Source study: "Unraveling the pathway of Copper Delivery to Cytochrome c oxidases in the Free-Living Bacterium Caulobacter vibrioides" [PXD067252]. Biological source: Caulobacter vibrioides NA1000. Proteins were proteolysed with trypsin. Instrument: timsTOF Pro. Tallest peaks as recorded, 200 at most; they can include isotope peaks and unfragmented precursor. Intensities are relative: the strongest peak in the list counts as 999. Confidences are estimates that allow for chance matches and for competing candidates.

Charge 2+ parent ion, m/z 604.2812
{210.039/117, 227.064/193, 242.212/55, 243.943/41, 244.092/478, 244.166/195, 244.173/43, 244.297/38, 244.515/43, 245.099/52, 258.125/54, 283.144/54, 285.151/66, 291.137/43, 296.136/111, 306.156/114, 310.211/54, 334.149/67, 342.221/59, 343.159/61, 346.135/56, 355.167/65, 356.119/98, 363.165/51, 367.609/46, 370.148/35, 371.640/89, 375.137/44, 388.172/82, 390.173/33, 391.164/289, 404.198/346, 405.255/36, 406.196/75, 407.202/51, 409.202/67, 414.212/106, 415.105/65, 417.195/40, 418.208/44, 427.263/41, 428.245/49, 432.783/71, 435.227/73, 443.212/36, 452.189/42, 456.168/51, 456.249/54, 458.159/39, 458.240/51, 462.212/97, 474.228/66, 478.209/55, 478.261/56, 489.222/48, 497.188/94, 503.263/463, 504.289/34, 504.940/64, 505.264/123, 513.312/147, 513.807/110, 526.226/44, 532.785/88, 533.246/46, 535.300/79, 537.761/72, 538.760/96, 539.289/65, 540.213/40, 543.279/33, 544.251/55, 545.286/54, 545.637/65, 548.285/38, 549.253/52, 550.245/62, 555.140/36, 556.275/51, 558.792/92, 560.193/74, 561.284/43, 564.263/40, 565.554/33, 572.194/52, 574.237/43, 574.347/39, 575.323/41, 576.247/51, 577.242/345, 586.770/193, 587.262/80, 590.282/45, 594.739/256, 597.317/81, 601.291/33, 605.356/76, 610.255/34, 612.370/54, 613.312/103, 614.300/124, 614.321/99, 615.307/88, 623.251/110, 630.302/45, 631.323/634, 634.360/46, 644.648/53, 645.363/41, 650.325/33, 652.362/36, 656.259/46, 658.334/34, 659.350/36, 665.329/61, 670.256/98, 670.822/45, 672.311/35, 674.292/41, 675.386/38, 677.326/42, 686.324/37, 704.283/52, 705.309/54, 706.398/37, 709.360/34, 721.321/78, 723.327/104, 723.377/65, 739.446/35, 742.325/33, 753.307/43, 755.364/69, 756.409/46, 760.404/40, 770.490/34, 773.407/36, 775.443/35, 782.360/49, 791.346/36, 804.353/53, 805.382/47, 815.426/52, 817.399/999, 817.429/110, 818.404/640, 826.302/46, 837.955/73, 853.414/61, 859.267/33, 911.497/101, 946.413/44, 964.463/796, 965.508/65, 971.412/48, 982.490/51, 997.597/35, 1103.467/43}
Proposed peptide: DQFWQVC[Carbamidomethyl]PK, 0.99
Calculated mass: 1206.5492 Da; Precursor mass error: -1.1 ppm; Matched intensity: 43%; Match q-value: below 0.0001; Protein: Glutamate synthase [NADPH] large chain (gltB, A0A0H3CDU5); Location: 1480-1488; Species: Caulobacter vibrioides; Measured neutral mass: 1206.548 Da
Peak labels: 227.06 b2-NH3+, 244.09 b2+, 244.17 y2+, 363.17 a3+, 391.16 b3+, 404.20 y3+, 409.20 y6++, 414.21 int(WQV), 462.21 int(QFW), 474.23 y7-NH3++, 503.26 y4+, 561.28 int(FWQV), 577.24 b4+, 614.30 y5-NH3+, 615.31 y5-NH3+ iso1, 631.32 y5+, 705.31 b5+, 804.35 b6+, 817.40 y6+, 818.40 y6+ iso1, 964.46 y7+